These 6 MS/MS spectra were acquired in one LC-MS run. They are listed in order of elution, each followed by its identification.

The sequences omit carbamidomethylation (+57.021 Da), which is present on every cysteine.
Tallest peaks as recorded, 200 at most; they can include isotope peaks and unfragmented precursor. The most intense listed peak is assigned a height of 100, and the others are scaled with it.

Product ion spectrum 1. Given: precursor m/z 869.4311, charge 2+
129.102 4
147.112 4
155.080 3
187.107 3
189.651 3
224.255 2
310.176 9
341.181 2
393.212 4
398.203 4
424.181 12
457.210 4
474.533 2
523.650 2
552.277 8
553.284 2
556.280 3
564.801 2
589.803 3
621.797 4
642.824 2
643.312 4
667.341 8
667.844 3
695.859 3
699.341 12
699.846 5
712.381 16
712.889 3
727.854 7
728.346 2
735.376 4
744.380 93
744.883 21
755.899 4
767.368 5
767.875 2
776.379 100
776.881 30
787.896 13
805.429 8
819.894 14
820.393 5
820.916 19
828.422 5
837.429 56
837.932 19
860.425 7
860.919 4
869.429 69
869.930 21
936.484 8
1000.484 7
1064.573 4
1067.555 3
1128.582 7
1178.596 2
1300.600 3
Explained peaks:
147.112: y1 +K
310.176: y2 +Y
457.210: y3 +M[+15.9949]
556.280: y4 +V
643.312: y5 +S
1000.484: y8 +PM[+15.9949]I
1128.582: y9 +K
699.341: y12++ +PGD
727.854: y13++ +G
776.379: y14++ +P
819.894: y15++ +S
187.107: b2 +VS
341.181: b4 +PG
129.102: y1-H2O
393.212: y3-CH4SO
936.484: y8-CH4SO
1064.573: y9-CH4SO
667.341: y12-CH4SO++
695.859: y13-CH4SO++
744.380: y14-CH4SO++
767.368: y14-H2O++
787.896: y15-CH4SO++
837.429: precursor-CH4SO++
860.425: precursor-H2O++
869.429: precursor++
398.203: int(PGDK)
424.181: int(PGPGD)
552.277: int(PGPGDK)
553.284: int(PGPGDK) M+1
667.844: y12-CH4SO++ M+1
699.846: y12++ M+1
744.883: y14-CH4SO++ M+1
767.875: y14-H2O++ M+1
776.881: y14++ M+1
820.393: y15++ M+1
837.932: precursor-CH4SO++ M+1
860.919: precursor-H2O++ M+1
869.930: precursor++ M+1
Candidate: VSPGPGDKPM[+15.9949]ISVM[+15.9949]YK
Chance of being right: 99%
Next best: -
Protein: Uncharacterized protein (AXG93_3506s1130, A0A176VKF2)

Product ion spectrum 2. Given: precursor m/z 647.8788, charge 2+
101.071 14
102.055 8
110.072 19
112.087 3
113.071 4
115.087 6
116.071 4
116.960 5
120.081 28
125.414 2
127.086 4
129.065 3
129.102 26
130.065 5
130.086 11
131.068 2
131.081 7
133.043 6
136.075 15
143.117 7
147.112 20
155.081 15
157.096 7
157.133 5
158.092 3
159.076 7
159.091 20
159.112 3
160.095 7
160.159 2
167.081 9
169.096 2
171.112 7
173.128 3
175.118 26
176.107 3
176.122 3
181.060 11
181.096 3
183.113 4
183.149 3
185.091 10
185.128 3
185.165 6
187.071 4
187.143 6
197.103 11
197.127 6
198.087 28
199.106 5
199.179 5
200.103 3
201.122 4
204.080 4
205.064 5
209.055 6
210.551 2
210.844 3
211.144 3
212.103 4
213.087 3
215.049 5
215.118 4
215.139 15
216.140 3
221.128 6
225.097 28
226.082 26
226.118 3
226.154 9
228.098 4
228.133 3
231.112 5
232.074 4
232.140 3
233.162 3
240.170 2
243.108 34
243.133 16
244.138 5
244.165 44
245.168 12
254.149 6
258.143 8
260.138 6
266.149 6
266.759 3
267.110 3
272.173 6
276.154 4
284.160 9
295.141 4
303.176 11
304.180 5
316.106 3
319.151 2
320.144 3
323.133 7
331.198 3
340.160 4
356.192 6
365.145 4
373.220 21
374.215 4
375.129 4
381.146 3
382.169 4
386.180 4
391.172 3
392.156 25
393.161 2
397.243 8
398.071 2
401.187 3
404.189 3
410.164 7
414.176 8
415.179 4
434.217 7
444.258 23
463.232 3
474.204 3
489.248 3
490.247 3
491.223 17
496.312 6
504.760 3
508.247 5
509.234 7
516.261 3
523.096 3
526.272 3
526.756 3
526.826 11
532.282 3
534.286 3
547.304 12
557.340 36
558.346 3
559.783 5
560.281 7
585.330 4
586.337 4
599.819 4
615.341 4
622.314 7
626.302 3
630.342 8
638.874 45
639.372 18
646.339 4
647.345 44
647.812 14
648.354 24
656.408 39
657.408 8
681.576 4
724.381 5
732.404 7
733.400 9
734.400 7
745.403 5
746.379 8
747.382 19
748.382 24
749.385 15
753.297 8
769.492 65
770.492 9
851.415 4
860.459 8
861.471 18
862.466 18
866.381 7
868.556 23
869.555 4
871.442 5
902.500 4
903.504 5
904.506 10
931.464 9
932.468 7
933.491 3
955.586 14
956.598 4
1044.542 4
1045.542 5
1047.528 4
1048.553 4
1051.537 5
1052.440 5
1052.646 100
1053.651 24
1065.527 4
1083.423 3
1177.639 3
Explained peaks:
175.118: y1 +R
373.220: y3 +PT
444.258: y4 +A
557.340: y5 +L
656.408: y6 +V
769.492: y7 +L
868.556: y8 +V
955.586: y9 +S
1052.646: y10 +P
526.826: y10++
243.108: b2 +QN
340.160: b3 +P
158.092: y1-NH3
356.192: y3-NH3
225.097: b2-H2O
226.082: b2-NH3
323.133: b3-NH3
410.164: b4-NH3
508.247: b5-H2O
509.234: b5-NH3
622.314: b6-NH3
101.071: a1
638.874: precursor-H2O++
157.096: int(PS-CO)
157.133: int(LA-CO)
167.081: int(PS-H2O)
169.096: int(AP)
171.112: int(PT-CO)
181.096: int(PT-H2O)
185.091: int(PS)
185.128: int(LA)
199.106: int(PT)
212.103: int(NP)
266.149: int(PSV-H2O)
284.160: int(PSV)
397.243: int(PSVL)
496.312: int(PSVLV)
112.087: imm R-NH3
176.122: y1 M+1
558.346: y5 M+1
639.372: precursor-H2O++ M+1
657.408: y6 M+1
770.492: y7 M+1
869.555: y8 M+1
956.598: y9 M+1
1053.651: y10 M+1
Candidate: QNPSVLVLAPTR
Chance of being right: 99%
Next best: -
Protein: RNA helicase (AXG93_1200s1790, A0A176WJI7)

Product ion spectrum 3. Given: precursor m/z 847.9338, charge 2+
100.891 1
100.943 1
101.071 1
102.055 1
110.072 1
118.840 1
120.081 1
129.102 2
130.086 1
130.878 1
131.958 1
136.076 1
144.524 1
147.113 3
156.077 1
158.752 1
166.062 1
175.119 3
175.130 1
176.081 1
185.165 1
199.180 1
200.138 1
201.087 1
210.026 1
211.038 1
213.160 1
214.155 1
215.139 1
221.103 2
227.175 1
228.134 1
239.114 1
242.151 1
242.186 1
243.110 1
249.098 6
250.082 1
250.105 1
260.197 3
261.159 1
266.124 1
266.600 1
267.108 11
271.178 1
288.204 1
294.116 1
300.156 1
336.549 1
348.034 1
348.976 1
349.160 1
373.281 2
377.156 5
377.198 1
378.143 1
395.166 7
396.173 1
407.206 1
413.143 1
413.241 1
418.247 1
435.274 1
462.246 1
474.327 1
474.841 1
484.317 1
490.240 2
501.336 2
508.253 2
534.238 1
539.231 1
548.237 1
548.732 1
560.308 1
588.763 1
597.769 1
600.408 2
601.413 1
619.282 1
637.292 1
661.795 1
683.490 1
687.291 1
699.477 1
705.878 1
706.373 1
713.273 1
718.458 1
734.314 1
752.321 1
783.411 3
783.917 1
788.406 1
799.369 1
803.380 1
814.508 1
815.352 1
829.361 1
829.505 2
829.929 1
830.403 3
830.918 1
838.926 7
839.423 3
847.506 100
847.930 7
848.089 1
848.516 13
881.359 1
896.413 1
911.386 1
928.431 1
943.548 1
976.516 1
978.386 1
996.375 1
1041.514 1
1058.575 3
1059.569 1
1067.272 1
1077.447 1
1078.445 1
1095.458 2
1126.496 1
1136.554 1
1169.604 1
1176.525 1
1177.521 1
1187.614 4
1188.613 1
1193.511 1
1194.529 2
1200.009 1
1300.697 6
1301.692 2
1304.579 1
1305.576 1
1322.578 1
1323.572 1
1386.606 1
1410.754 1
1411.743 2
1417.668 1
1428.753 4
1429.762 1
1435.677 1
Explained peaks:
147.113: y1 +K
260.197: y2 +I
373.281: y3 +I
501.336: y4 +Q
600.408: y5 +V
699.477: y6 +V
814.508: y7 +D
943.548: y8 +E
1058.575: y9 +D
1187.614: y10 +E
1300.697: y11 +L
1428.753: y12 +Q
783.411: y13++ +H
267.108: b2 +EH
395.166: b3 +Q
508.253: b4 +L
637.292: b5 +E
752.321: b6 +D
881.359: b7 +E
996.375: b8 +D
1095.458: b9 +V
548.237: b9++
1194.529: b10 +V
597.769: b10++
1322.578: b11 +Q
661.795: b11++
1435.677: b12 +I
129.102: y1-H2O
130.086: y1-NH3
242.186: y2-H2O
484.317: y4-NH3
1169.604: y10-H2O
1410.754: y12-H2O
1411.743: y12-NH3
705.878: y12-H2O++
249.098: b2-H2O
377.156: b3-H2O
378.143: b3-NH3
490.240: b4-H2O
619.282: b5-H2O
734.314: b6-H2O
978.386: b8-H2O
1077.447: b9-H2O
539.231: b9-H2O++
1176.525: b10-H2O
588.763: b10-H2O++
1304.579: b11-H2O
1417.668: b12-H2O
102.055: a1
239.114: a2
838.926: precursor-H2O++
847.930: precursor++
199.180: int(II-CO)
200.138: int(VQ-CO)
214.155: int(QL-CO)
227.175: int(II)
228.134: int(VQ)
242.151: int(QL)
266.124: int(HQ)
101.071: imm Q
110.072: imm H
396.173: b3 M+1
601.413: y5 M+1
783.917: y13++ M+1
839.423: precursor-H2O++ M+1
1059.569: y9 M+1
1078.445: b9-H2O M+1
1177.521: b10-H2O M+1
1188.613: y10 M+1
1301.692: y11 M+1
1305.576: b11-H2O M+1
1323.572: b11 M+1
1429.762: y12 M+1
Candidate: EHQLEDEDVVQIIK
Chance of being right: 99%
Next best: -

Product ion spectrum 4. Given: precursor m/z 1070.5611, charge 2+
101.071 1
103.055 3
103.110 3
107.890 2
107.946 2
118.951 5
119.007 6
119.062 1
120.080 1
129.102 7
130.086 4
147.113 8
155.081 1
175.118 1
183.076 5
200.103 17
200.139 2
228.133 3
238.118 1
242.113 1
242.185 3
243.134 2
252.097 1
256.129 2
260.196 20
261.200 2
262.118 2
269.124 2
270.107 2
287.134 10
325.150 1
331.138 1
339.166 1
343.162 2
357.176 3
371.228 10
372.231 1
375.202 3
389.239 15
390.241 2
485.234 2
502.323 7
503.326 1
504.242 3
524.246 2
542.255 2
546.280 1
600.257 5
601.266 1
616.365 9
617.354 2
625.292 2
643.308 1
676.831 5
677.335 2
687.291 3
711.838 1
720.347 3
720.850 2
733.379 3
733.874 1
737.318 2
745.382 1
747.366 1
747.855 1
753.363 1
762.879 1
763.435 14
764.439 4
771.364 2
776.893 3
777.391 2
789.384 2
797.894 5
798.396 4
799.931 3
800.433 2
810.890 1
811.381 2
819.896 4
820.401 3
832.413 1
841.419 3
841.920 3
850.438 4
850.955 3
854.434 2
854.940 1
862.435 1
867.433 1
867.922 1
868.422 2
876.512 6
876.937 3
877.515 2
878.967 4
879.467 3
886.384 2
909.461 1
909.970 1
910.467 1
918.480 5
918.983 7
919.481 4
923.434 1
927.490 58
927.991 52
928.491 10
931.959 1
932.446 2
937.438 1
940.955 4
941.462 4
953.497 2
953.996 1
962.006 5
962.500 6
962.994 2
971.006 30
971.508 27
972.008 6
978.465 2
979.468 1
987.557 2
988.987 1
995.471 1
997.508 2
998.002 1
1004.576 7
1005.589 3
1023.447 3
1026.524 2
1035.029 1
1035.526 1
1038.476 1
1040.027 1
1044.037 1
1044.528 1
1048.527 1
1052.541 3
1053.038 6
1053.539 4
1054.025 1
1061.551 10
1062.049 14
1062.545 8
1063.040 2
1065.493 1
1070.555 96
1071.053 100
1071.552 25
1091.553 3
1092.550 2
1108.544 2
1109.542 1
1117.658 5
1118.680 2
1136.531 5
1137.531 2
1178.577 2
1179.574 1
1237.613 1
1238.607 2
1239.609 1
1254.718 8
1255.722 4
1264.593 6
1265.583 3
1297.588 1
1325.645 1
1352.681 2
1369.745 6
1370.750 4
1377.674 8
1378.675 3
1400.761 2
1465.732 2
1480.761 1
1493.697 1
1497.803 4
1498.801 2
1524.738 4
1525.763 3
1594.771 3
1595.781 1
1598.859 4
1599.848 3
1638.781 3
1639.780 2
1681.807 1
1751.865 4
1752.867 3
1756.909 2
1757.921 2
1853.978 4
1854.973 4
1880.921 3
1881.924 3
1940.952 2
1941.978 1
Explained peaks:
147.113: y1 +K
260.196: y2 +L
389.239: y3 +E
502.323: y4 +I
616.365: y5 +N
763.435: y6 +F
876.512: y7 +I
1004.576: y8 +Q
1117.658: y9 +L
1254.718: y10 +H
1369.745: y11 +D
1497.803: y12 +Q
1598.859: y13 +T
799.931: y13++
1756.909: y15 +GT
878.967: y15++
1853.978: y16 +P
927.490: y16++
971.006: y17++ +S
1035.029: y18++ +Q
200.103: b2 +AQ
287.134: b3 +S
542.255: b6 +PGT
643.308: b7 +T
771.364: b8 +Q
886.384: b9 +D
1023.447: b10 +H
1136.531: b11 +L
1264.593: b12 +Q
1377.674: b13 +I
1524.738: b14 +F
762.879: b14++
1638.781: b15 +N
819.896: b15++
1751.865: b16 +I
1880.921: b17 +E
940.955: b17++
997.508: b18++ +L
129.102: y1-H2O
130.086: y1-NH3
242.185: y2-H2O
371.228: y3-H2O
987.557: y8-NH3
1480.761: y12-NH3
918.480: y16-H2O++
918.983: y16-NH3++
962.006: y17-H2O++
1026.524: y18-NH3++
183.076: b2-NH3
269.124: b3-H2O
270.107: b3-NH3
524.246: b6-H2O
625.292: b7-H2O
810.890: b15-H2O++
811.381: b15-NH3++
867.433: b16-H2O++
867.922: b16-NH3++
931.959: b17-H2O++
932.446: b17-NH3++
988.987: b18-NH3++
1108.544: a11
1061.551: precursor-H2O++
1062.049: precursor-NH3++
1070.555: precursor++
155.081: int(PG)
200.139: int(NI-CO)
228.133: int(NI)
238.118: int(PGT-H2O)
242.113: int(SPG)
243.134: int(IE)
256.129: int(PGT)
262.118: int(FN)
339.166: int(NIE-H2O)
343.162: int(SPGT)
357.176: int(NIE)
375.202: int(IFN)
485.234: int(PGTTQ)
504.242: int(FNIE)
600.257: int(PGTTQD)
101.071: imm Q
120.080: imm F
261.200: y2 M+1
372.231: y3-H2O M+1
390.241: y3 M+1
503.326: y4 M+1
601.266: int(PGTTQD) M+1
764.439: y6 M+1
800.433: y13++ M+1
820.401: b15++ M+1
868.422: b16-NH3++ M+1
877.515: y7 M+1
879.467: y15++ M+1
919.481: y16-NH3++ M+1
927.991: y16++ M+1
928.491: y16++ M+2
941.462: b17++ M+1
962.500: y17-H2O++ M+1
962.994: y17-H2O++ M+2
971.508: y17++ M+1
972.008: y17++ M+2
998.002: b18++ M+1
1035.526: y18++ M+1
1062.545: precursor-NH3++ M+1
1063.040: precursor-NH3++ M+2
1071.053: precursor++ M+1
1071.552: precursor++ M+2
1109.542: a11 M+1
1137.531: b11 M+1
1255.722: y10 M+1
1370.750: y11 M+1
1378.675: b13 M+1
1498.801: y12 M+1
1639.780: b15 M+1
1752.867: b16 M+1
1757.921: y15 M+1
1854.973: y16 M+1
1881.924: b17 M+1
Candidate: AQSPGTTQDHLQIFNIELK
Chance of being right: 90%
Next best: -
Protein: Clathrin heavy chain (AXG93_2402s1260, A0A176VTJ1)

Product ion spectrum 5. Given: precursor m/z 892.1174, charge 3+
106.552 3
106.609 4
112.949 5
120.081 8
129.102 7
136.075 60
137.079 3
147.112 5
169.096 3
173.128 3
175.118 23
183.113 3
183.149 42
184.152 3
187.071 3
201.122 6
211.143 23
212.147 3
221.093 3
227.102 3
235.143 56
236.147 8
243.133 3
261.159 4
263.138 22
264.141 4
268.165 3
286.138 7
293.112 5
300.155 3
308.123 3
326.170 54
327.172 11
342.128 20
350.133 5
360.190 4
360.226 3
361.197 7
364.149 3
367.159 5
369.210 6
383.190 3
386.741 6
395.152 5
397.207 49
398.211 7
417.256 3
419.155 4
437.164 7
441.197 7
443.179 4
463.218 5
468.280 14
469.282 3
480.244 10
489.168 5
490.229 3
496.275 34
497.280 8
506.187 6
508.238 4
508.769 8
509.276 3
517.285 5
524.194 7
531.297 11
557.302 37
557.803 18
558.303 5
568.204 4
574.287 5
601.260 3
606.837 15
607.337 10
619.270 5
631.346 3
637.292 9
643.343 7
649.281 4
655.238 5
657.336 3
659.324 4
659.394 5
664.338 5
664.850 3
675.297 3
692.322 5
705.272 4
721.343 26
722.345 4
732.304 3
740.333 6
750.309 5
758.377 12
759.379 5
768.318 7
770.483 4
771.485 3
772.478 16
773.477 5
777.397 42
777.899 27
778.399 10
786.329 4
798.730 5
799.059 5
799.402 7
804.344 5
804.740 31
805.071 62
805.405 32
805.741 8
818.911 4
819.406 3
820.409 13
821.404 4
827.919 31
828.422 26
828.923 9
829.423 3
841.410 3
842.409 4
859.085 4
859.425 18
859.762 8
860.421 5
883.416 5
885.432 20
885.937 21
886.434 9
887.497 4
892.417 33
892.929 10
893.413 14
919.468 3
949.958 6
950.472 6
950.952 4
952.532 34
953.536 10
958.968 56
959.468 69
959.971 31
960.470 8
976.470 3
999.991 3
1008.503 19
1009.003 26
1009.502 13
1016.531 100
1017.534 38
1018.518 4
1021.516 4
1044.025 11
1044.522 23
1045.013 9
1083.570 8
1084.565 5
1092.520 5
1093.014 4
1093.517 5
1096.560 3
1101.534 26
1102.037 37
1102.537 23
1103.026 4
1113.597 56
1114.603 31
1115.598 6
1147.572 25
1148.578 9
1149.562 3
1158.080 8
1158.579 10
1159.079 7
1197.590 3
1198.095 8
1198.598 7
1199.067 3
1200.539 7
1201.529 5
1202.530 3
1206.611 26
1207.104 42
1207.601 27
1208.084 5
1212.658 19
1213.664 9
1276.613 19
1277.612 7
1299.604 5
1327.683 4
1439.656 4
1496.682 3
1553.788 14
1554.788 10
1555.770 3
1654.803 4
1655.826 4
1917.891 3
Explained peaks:
175.118: y1 +R
417.256: y3 +NK
531.297: y4 +N
659.394: y5 +K
772.478: y6 +I
386.741: y6++
887.497: y7 +D
1113.597: y9 +PE
557.302: y9++
1212.658: y10 +V
606.837: y10++
1327.683: y11 +D
1553.788: y13 +PE
777.397: y13++
827.919: y14++ +T
885.432: y15++ +D
958.968: y16++ +F
1008.503: y17++ +V
1044.025: y18++ +A
1101.534: y19++ +D
1158.080: y20++ +L
1206.611: y21++ +P
804.740: y21+++
263.138: b2 +VY
360.190: b3 +P
1096.560: y9-NH3
818.911: y14-H2O++
949.958: y16-H2O++
999.991: y17-NH3++
1092.520: y19-H2O++
1149.562: y20-NH3++
1197.590: y21-H2O++
1198.095: y21-NH3++
235.143: a2
183.149: int(PL-CO)
187.071: int(DA)
211.143: int(PL)
227.102: int(PE)
286.138: int(DAV)
300.155: int(LDA)
326.170: int(PLD)
342.128: int(PED)
364.149: int(FDT)
397.207: int(PLDA)
441.197: int(PEDV)
443.179: int(DTPE)
463.218: int(VFDT)
496.275: int(PLDAV)
643.343: int(PLDAVF)
120.081: imm F
136.075: imm Y
137.079: imm Y M+1
184.152: int(PL-CO) M+1
212.147: int(PL) M+1
236.147: a2 M+1
264.141: b2 M+1
327.172: int(PLD) M+1
398.211: int(PLDA) M+1
497.280: int(PLDAV) M+1
557.803: y9++ M+1
558.303: y9++ M+2
607.337: y10++ M+1
773.477: y6 M+1
777.899: y13++ M+1
778.399: y13++ M+2
805.071: y21+++ M+1
805.405: y21+++ M+2
805.741: y21+++ M+3
819.406: y14-H2O++ M+1
828.422: y14++ M+1
828.923: y14++ M+2
829.423: y14++ M+3
885.937: y15++ M+1
886.434: y15++ M+2
959.468: y16++ M+1
959.971: y16++ M+2
960.470: y16++ M+3
1009.003: y17++ M+1
1009.502: y17++ M+2
1044.522: y18++ M+1
1093.014: y19-H2O++ M+1
1093.517: y19-H2O++ M+2
1102.037: y19++ M+1
1102.537: y19++ M+2
1114.603: y9 M+1
1115.598: y9 M+2
1158.579: y20++ M+1
1159.079: y20++ M+2
1198.598: y21-NH3++ M+1
1207.104: y21++ M+1
1207.601: y21++ M+2
1213.664: y10 M+1
1554.788: y13 M+1
Candidate: VYPLDAVFDTPEDVPEDIKNNKR
Chance of being right: 99%
Next best: -

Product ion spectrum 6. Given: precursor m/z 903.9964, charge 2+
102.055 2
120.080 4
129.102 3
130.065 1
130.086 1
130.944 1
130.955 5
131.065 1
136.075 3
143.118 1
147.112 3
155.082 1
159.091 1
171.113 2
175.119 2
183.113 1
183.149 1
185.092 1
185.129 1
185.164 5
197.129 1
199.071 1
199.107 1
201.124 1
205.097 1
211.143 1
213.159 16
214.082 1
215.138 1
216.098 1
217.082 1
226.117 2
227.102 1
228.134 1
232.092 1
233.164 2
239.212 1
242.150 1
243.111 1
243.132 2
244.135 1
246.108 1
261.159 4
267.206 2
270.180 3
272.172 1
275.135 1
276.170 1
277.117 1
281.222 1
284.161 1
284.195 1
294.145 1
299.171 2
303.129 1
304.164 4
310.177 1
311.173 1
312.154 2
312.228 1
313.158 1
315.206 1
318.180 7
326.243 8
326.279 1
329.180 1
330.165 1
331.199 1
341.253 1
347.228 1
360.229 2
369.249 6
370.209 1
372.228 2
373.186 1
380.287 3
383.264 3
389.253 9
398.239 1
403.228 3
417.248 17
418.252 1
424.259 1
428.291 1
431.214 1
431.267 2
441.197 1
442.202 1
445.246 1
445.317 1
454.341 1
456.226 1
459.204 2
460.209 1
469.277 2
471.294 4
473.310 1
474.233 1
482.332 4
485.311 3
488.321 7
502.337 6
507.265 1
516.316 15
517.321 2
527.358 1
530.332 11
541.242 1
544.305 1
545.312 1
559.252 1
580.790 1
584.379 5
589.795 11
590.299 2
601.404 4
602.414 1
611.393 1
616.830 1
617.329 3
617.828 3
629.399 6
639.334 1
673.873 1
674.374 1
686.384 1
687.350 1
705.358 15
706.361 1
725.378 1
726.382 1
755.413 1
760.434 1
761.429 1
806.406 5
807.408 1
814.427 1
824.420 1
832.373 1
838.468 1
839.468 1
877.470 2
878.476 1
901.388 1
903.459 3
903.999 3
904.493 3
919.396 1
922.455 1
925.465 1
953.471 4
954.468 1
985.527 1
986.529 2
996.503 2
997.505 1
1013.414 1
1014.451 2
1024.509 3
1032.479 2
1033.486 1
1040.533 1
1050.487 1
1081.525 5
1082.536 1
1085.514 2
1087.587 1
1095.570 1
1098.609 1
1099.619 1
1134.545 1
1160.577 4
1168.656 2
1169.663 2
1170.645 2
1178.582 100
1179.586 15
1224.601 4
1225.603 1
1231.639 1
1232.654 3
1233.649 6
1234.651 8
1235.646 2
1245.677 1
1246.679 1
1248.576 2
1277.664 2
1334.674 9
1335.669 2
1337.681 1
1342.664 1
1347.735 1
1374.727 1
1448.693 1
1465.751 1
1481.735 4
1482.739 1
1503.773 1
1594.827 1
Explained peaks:
147.112: y1 +K
347.228: y3 +SI
705.358: y6 +PTC
806.406: y7 +T
953.471: y8 +F
1024.509: y9 +A
1081.525: y10 +G
1178.582: y11 +P
589.795: y11++
639.334: y12++ +V
1334.674: y13 +G
1481.735: y14 +F
1594.827: y15 +L
213.159: b2 +IV
326.243: b3 +L
473.310: b4 +F
530.332: b5 +G
629.399: b6 +V
129.102: y1-H2O
130.086: y1-NH3
687.350: y6-H2O
1160.577: y11-H2O
580.790: y11-H2O++
611.393: b6-H2O
185.164: a2
445.317: a4
502.337: a5
601.404: a6
155.082: int(PG)
171.113: int(TP-CO)
183.113: int(SI-H2O)
197.129: int(VP)
199.107: int(TP)
201.124: int(SI)
205.097: int(FG)
226.117: int(PGA)
233.164: int(LF-CO)
261.159: int(LF)
304.164: int(FGV)
311.173: int(GVPG)
318.180: int(LFG)
360.229: int(VLF)
373.186: int(PGAF)
417.248: int(VLFG)
474.233: int(PGAFT)
559.252: int(PTCSI)
120.080: imm F
418.252: int(VLFG) M+1
590.299: y11++ M+1
706.361: y6 M+1
807.408: y7 M+1
954.468: y8 M+1
1082.536: y10 M+1
1179.586: y11 M+1
1335.669: y13 M+1
1482.739: y14 M+1
Candidate: IVLFGVPGAFTPTCSIK
Chance of being right: 95%
Next best: -

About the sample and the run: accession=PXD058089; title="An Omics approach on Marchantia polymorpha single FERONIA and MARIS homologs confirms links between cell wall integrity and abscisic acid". The sample is from Marchantia polymorpha. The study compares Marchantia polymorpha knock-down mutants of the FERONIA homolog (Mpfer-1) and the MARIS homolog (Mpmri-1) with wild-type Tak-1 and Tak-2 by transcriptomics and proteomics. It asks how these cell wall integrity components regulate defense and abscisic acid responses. Conditions of this sample: run type: fraction series; material: thallus with rhizoids; pooled conditions: Tak-1, Tak-2, Mpfer-1, Mpmri-1; extract: strong cation exchange fractionation; fraction: SCX fraction 7. The digesting enzyme was trypsin. The mass spectrometer used was Q Exactive Plus, with HCD as the fragmentation method.